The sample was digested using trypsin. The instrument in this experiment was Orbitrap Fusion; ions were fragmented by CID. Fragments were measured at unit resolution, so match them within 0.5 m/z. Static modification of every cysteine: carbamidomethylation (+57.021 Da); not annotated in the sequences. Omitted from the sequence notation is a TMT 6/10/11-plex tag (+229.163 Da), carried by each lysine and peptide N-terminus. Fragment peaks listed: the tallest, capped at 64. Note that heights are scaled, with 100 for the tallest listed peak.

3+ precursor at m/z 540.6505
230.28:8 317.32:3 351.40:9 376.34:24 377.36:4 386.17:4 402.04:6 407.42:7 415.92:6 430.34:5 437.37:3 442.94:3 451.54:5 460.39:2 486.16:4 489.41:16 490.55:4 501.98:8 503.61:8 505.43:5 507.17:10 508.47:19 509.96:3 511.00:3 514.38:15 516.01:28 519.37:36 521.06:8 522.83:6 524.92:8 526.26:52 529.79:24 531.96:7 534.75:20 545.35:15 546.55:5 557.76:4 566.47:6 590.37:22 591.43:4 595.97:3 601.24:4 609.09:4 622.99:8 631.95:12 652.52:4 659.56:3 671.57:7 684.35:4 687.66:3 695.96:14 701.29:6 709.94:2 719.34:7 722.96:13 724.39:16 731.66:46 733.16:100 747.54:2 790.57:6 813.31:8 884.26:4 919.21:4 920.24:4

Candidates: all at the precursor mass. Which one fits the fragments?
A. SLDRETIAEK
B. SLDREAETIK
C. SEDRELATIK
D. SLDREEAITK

B. Ion matches (b and y): 15 for A, 19 for B, 8 for C and 15 for D.

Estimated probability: 99%
Fragment annotation: 516.01: b7^2; 376.34: y1; 590.37: y3; 534.75: parent-H2O^3; 489.41: y2; 545.35: b3; 351.40: b4^2; 622.99: b9^2; 719.34: y4; 790.57: y5; 415.92: b5^2; 566.47: b8^2; 430.34: b2; 652.52: y9^2; 490.55: y2 13C; 377.36: y1 13C; 591.43: y3 13C; 317.32: b1; 595.97: y8^2; 460.39: y6^2